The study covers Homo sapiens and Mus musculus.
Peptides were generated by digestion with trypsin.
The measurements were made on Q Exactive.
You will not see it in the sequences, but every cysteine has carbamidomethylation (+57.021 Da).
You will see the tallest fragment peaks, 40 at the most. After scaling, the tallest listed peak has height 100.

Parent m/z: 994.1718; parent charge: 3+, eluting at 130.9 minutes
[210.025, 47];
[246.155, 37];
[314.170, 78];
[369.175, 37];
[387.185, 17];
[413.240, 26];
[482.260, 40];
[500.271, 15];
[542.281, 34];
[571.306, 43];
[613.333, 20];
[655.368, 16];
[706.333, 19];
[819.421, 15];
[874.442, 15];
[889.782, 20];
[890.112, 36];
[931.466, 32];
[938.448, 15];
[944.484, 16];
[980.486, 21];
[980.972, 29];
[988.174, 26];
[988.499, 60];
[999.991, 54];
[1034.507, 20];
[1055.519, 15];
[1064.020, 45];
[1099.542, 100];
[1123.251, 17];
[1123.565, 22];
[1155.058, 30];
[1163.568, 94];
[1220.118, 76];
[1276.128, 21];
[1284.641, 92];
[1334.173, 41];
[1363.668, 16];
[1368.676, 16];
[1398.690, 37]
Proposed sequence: ALEVELQAQHNLRDSLENTLTETEAR (very strong, 99%)
Modified residues: none
Calculated monoisotopic mass: 2979.4898 Da
Mass error: +1.3 ppm
Bonds covered: 16 of 25
Measured neutral mass: 2979.494 Da
Fragment ions: 1099.542: y19^2; 1163.568: y10; 1284.641: y22^2; 314.170: b3; 1220.118: y21^2; 988.499: precursor-NH3^3; 999.991: y17^2; 1064.020: y18^2; 1334.173: y23^2; 246.155: y2; 1398.690: y24^2; 890.112: y23^3 iso1; 542.281: b5; 931.466: y16^2; 1155.058: y20-NH3^2; 413.240: b4; 988.174: precursor-H2O^3; 1276.128: y22-NH3^2; 889.782: y23^3; 1034.507: y9; 706.333: y6; 1363.668: y12; 655.368: b6; 874.442: y15^2; 1055.519: y18-NH3^2; 819.421: y7